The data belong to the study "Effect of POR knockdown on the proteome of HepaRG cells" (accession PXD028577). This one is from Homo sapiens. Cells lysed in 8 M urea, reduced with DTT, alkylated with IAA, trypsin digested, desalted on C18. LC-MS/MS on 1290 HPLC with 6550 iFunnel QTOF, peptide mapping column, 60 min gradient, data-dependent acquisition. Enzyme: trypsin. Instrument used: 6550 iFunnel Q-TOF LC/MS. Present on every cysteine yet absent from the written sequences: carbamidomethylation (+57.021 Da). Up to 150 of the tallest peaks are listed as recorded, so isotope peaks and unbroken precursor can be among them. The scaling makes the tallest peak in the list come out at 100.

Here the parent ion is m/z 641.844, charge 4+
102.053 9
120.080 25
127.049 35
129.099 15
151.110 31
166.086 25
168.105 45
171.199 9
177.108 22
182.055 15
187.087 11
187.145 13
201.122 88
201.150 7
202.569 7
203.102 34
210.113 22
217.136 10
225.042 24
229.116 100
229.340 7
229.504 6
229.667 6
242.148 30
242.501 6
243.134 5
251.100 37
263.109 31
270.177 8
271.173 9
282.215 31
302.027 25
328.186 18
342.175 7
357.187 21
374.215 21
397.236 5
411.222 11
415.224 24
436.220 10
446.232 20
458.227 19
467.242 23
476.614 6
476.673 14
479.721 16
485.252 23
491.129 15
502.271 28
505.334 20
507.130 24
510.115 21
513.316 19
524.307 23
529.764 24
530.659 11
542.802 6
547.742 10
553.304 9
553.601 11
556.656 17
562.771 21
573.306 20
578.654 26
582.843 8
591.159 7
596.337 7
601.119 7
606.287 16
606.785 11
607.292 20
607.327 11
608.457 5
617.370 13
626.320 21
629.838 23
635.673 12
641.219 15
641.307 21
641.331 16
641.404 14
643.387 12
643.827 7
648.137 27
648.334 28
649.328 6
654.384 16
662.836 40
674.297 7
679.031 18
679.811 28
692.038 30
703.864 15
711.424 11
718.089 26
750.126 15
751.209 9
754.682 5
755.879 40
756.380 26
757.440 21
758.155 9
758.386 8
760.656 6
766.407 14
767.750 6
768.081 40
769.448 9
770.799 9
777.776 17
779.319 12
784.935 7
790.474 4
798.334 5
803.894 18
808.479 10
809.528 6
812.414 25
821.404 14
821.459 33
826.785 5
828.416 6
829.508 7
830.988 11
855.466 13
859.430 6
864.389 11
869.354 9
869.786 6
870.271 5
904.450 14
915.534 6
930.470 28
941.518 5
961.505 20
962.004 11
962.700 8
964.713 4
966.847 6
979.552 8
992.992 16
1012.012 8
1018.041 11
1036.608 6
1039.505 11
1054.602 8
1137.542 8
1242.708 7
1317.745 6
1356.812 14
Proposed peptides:
1. DLVTTLGGALLWLSGHAGTQAQGAAR (confidence 99%)
Modifications: none
Molecular formula: C112H182N34O35
Bonds covered: 14 of 25
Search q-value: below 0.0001
Taxon: Homo sapiens
Fragment matches:
- 229.116: b(2)
- 201.122: a(2)
- 662.836: y(14)²⁺
- 755.879: y(15)²⁺
- 242.148: int(GAL)
- 930.470: y(10)
- 502.271: y(5)
- 756.380: y(15)²⁺ iso1
- 812.414: y(16)²⁺
- 485.252: y(5)-NH3
- 562.771: y(12)²⁺
- 374.215: y(4)
- 357.187: y(4)-NH3
- 573.306: y(6)
- 961.505: y(20)²⁺
- 328.186: b(3)
- 803.894: y(16)-NH3²⁺
- 679.031: y(21)³⁺
- 606.287: y(13)²⁺
- 606.785: y(13)²⁺ iso1
- 1018.041: y(21)²⁺
- 962.004: y(20)²⁺ iso1
- 411.222: b(4)-H2O
- 1054.602: b(11)
- 859.430: y(9)
- 1036.608: b(11)-H2O
- 941.518: b(10)